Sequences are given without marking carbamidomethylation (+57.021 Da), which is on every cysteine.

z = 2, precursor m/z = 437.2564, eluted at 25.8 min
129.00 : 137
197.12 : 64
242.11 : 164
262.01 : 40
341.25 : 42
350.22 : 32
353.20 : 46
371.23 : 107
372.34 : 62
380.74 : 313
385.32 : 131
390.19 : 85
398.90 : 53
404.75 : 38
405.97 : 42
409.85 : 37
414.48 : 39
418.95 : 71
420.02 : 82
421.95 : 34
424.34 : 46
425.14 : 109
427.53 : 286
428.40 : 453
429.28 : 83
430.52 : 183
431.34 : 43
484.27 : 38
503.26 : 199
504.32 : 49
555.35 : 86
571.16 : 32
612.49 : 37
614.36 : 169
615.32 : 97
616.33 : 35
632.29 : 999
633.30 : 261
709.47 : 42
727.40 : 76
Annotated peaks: none
Match: unidentified

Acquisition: Material from Homo sapiens was analysed. Digest: trypsin. Spectra from LTQ Orbitrap Elite, fragmentation method CID. Low-resolution MS/MS; allow 0.5 m/z on fragment masses.